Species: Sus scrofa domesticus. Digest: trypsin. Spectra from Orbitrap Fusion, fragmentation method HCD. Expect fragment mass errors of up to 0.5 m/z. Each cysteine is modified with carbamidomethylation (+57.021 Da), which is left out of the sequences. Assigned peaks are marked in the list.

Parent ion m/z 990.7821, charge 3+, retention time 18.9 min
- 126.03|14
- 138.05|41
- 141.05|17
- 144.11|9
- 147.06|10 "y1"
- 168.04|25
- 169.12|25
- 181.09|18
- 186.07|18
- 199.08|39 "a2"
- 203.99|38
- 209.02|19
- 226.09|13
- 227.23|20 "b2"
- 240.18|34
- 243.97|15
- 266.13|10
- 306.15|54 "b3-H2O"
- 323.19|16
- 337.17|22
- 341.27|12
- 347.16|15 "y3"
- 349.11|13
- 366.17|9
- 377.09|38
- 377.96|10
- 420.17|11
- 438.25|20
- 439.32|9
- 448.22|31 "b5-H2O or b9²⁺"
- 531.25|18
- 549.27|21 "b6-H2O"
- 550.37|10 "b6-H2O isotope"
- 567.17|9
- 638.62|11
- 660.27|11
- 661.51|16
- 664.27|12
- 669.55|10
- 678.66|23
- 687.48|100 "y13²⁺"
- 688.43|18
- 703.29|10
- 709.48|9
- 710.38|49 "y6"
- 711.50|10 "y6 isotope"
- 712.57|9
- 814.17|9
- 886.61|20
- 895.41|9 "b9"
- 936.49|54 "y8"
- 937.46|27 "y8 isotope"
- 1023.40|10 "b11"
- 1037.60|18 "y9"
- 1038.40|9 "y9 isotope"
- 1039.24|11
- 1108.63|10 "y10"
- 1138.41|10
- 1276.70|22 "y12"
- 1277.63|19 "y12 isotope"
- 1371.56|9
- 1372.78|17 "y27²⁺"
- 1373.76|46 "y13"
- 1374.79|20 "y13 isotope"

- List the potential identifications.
  EPPAATEAQGADSENEPPAATPEPHEAEK - 99%